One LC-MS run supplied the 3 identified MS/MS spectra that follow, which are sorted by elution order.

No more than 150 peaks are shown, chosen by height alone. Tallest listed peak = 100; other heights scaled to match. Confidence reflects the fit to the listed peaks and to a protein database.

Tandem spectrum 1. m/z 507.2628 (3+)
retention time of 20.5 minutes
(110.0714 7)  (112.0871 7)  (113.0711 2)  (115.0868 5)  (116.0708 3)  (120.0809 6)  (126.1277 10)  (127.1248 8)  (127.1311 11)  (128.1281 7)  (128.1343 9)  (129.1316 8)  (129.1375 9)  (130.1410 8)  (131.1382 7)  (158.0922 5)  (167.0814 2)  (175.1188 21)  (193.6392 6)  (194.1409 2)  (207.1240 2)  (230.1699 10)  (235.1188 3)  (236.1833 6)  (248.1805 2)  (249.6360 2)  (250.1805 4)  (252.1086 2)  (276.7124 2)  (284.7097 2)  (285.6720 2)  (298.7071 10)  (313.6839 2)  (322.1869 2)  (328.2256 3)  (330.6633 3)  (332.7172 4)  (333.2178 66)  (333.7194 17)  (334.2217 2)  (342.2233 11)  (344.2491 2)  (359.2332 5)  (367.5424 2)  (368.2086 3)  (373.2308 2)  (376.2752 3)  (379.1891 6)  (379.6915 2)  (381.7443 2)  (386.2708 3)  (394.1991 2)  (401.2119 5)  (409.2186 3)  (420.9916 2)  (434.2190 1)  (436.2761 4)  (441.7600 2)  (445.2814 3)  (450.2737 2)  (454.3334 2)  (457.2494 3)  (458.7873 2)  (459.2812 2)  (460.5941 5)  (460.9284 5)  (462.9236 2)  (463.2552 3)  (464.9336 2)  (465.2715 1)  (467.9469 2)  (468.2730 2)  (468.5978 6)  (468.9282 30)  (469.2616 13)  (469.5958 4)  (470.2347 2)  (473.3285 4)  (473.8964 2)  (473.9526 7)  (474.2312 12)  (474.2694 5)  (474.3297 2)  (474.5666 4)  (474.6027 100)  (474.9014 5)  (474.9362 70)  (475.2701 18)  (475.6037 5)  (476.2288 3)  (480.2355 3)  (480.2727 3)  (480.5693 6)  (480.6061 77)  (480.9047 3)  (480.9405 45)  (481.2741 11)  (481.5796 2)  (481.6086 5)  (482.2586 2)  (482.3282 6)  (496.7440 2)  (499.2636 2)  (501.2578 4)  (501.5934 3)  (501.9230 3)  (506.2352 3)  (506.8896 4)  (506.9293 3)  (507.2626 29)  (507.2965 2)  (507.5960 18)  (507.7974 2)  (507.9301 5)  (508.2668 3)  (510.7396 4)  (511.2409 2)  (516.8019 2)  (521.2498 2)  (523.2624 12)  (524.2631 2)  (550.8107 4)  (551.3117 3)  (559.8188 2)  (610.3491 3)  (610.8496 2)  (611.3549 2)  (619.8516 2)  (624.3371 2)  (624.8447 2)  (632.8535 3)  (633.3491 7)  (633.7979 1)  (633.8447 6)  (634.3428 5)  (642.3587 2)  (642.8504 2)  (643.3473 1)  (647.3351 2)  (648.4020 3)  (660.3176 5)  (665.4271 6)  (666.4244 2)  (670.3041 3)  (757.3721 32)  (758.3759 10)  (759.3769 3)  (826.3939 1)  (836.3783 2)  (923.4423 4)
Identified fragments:
ion	m/z
y1 +R	175.1188
y2 +F	322.1869
y3 +S	409.2186
y4 +N	523.2624
y5 +H	660.3176
y5++	330.6633
y6 +P	757.3721
y6++	379.1891
b1 +[TMT6plex]-R	386.2708
b1++	193.6392
b2++ +I	250.1805
b3++ +P	298.7071
b6++ +S[Phospho]PH	499.2636
y1-NH3	158.0922
y7-H3PO4	826.3939
y8-H3PO4	923.4423
b2-NH3	482.3282
b4-H3PO4	665.4271
b4-H3PO4++	333.2178
b5-H3PO4++	381.7443
b6-H3PO4++	450.2737
b8-H3PO4++	550.8107
precursor-H3PO4+++	474.6027
precursor-H2O+++	501.2578
precursor+++	507.2626
int(PH-CO)	207.1240
int(PH)	235.1188
int(HN)	252.1086
imm(H)	110.0714
imm(R-NH3)	112.0871
imm(F)	120.0809
cleaved tag	230.1699
reporter ion	126.1277
reporter ion	127.1248
reporter ion	127.1311
reporter ion	128.1281
reporter ion	128.1343
reporter ion	129.1316
reporter ion	129.1375
reporter ion	130.1410
reporter ion	131.1382
b1++ iso1	194.1409
b4-H3PO4++ iso1	333.7194
b4-H3PO4++ iso2	334.2217
y6++ iso1	379.6915
precursor-H3PO4+++ iso1	474.9362
precursor-H3PO4+++ iso2	475.2701
precursor-H3PO4+++ iso3	475.6037
precursor-H2O+++ iso1	501.5934
precursor-H2O+++ iso2	501.9230
precursor+++ iso1	507.5960
precursor+++ iso2	507.9301
precursor+++ iso3	508.2668
y4 iso1	524.2631
b8-H3PO4++ iso1	551.3117
b4-H3PO4 iso1	666.4244
y6 iso1	758.3759
y6 iso2	759.3769
Leading candidate: [TMT6plex]-RIPS[Phospho]PHNSFR, probability 0.99
Modifications: a TMT 6/10/11-plex tag on the N-terminus and phosphorylation on S4
Elemental formula: C61[13C]4H104N20[15N]O19P

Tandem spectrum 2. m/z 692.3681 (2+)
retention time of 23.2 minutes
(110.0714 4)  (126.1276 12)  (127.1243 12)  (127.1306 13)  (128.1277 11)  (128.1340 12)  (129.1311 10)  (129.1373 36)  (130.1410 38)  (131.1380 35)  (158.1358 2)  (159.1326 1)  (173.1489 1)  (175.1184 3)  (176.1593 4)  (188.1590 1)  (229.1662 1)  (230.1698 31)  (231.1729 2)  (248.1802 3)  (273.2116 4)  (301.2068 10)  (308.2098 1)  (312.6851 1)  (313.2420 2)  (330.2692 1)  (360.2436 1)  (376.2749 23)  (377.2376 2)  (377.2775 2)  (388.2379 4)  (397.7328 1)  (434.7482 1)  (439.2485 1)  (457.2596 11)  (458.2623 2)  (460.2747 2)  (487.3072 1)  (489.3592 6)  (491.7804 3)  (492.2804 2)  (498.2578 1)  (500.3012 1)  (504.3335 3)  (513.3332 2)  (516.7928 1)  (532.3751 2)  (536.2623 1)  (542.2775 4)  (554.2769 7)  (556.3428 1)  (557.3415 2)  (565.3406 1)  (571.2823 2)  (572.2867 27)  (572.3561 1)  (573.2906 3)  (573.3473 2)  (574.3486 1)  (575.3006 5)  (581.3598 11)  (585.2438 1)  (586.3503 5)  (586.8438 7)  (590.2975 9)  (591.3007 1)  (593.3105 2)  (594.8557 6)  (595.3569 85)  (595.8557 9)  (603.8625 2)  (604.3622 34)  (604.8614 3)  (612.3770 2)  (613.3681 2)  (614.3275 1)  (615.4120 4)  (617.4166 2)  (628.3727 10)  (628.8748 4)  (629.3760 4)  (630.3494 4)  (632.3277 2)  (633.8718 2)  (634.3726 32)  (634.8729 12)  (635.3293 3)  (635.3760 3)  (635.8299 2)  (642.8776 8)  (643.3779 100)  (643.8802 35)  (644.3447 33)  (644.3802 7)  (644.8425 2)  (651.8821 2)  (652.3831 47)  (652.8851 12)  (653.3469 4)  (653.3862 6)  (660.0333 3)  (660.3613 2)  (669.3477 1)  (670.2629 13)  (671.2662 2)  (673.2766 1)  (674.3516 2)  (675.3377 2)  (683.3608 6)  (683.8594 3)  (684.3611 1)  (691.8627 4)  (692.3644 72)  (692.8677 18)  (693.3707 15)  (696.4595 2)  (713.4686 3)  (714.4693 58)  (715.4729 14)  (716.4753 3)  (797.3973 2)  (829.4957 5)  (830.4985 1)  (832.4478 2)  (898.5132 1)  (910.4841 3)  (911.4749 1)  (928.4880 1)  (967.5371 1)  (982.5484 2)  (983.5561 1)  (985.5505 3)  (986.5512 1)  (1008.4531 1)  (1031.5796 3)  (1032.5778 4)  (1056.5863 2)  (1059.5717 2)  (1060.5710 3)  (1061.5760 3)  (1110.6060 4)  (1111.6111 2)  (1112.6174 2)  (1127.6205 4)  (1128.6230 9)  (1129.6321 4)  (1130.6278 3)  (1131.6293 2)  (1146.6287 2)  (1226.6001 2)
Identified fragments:
ion	m/z
y1 +K[TMT6plex]	376.2749
y2 +L	489.3592
y3 +Q	617.4166
y4 +P	714.4693
y5 +D	829.4957
b1 +[TMT6plex]-A	301.2068
b2 +S	388.2379
b4 +S[Phospho]D	670.2629
b7 +PQL	1008.4531
y4-H2O	696.4595
y6-H3PO4	898.5132
y7-H3PO4	985.5505
b3-H3PO4	457.2596
b4-H3PO4	572.2867
b6-H3PO4	797.3973
b7-H3PO4	910.4841
a1	273.2116
a2	360.2436
precursor-H3PO4++	643.3779
precursor-H2O++	683.3608
precursor++	692.3644
cleaved tag	230.1698
reporter ion	126.1276
reporter ion	127.1243
reporter ion	127.1306
reporter ion	128.1277
reporter ion	128.1340
reporter ion	129.1311
reporter ion	129.1373
reporter ion	130.1410
reporter ion	131.1380
cleaved tag iso1	231.1729
y1 iso1	377.2775
b3-H3PO4 iso1	458.2623
b4-H3PO4 iso1	573.2906
precursor-H3PO4++ iso1	643.8802
precursor-H3PO4++ iso2	644.3802
b4 iso1	671.2662
precursor-H2O++ iso1	683.8594
precursor-H2O++ iso2	684.3611
precursor++ iso1	692.8677
precursor++ iso2	693.3707
y4 iso1	715.4729
y4 iso2	716.4753
y5 iso1	830.4985
y7-H3PO4 iso1	986.5512
Leading candidate: [TMT6plex]-ASS[Phospho]DPQLK[TMT6plex], probability 0.98
Modifications: a TMT 6/10/11-plex tag on the N-terminus, phosphorylation on S3 and a TMT 6/10/11-plex tag on K8
Elemental formula: C51[13C]8H101N12[15N]2O21P

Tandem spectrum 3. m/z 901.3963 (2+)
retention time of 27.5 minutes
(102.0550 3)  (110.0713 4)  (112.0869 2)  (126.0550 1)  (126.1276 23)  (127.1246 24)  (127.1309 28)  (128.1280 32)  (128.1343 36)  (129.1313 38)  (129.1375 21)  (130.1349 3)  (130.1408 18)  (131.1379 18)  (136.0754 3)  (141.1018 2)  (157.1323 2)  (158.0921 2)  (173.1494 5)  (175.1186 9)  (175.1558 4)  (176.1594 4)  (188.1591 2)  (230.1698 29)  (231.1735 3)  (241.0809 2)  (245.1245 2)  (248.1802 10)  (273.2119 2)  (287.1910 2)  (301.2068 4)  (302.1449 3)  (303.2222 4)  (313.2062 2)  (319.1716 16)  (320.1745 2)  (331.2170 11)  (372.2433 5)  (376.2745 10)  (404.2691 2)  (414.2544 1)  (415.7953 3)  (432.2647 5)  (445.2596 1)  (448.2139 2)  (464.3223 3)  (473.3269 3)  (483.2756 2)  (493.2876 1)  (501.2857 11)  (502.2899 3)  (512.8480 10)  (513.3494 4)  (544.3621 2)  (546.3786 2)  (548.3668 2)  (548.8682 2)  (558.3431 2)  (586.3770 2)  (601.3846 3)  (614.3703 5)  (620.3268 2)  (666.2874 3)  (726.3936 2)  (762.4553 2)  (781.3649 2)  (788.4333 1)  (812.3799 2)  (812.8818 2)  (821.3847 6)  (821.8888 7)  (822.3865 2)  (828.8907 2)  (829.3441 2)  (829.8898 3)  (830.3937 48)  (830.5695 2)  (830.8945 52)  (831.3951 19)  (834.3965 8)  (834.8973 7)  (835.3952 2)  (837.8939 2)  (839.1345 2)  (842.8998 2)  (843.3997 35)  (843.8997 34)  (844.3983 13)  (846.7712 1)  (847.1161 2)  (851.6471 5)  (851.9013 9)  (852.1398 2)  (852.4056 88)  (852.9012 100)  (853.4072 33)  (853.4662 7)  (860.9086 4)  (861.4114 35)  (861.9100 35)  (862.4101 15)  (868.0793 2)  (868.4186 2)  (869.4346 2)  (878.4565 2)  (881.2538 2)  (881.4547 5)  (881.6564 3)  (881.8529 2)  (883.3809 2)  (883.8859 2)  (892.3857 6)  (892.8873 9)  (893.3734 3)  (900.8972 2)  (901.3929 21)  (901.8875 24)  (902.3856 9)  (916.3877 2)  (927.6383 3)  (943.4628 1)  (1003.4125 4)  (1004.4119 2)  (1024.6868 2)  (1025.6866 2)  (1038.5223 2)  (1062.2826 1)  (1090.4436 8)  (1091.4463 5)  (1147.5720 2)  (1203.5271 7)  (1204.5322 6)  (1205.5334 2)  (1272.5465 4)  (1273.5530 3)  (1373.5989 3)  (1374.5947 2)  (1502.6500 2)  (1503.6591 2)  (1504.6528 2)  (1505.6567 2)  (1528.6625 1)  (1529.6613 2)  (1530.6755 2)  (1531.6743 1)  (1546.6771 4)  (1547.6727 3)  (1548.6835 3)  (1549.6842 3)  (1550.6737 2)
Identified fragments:
ion	m/z
y1 +R	175.1186
y3 +GS	319.1716
y4 +E	448.2139
y6 +SM	666.2874
y7 +Y	829.3441
y8 +S	916.3877
y9 +S	1003.4125
y10 +S	1090.4436
y11 +L	1203.5271
b1 +[TMT6plex]-T	331.2170
b2 +T	432.2647
y1-NH3	158.0921
y2-NH3	245.1245
y3-NH3	302.1449
y12-H3PO4	1272.5465
y13-H3PO4	1373.5989
b2-H2O	414.2544
b3-H3PO4	501.2857
b4-H3PO4	614.3703
b5-H2O	781.3649
b6-H3PO4	788.4333
b8-H3PO4	1038.5223
a1	303.2222
a2	404.2691
precursor-H3PO4++	852.4056
precursor-H2O++	892.3857
precursor-NH3++	892.8873
precursor++	901.3929
imm(E)	102.0550
imm(R-NH3)	112.0869
imm(Y)	136.0754
cleaved tag	230.1698
reporter ion	126.1276
reporter ion	127.1246
reporter ion	127.1309
reporter ion	128.1280
reporter ion	128.1343
reporter ion	129.1313
reporter ion	129.1375
reporter ion	130.1349
reporter ion	130.1408
reporter ion	131.1379
cleaved tag iso1	231.1735
y3 iso1	320.1745
b3-H3PO4 iso1	502.2899
precursor-H3PO4++ iso1	852.9012
precursor-H3PO4++ iso2	853.4072
precursor++ iso1	901.8875
precursor++ iso2	902.3856
y9 iso1	1004.4119
y10 iso1	1091.4463
y11 iso1	1204.5322
y11 iso2	1205.5334
y12-H3PO4 iso1	1273.5530
y13-H3PO4 iso1	1374.5947
Leading candidate: [TMT6plex]-TTS[Phospho]LSSSYSMEGSR, probability 0.99
Modifications: a TMT 6/10/11-plex tag on the N-terminus and phosphorylation on S3
Elemental formula: C67[13C]4H118N18[15N]O31PS

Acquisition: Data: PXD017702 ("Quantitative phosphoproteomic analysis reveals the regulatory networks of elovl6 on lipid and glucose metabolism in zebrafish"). organism=Danio rerio. The sample: material: liver; extract: IMAC phosphopeptide enrichment; tmt mix: wild type and elovl6 knockout livers. Digestion enzyme: trypsin. Precursors were fragmented using HCD; instrument: Q Exactive Plus.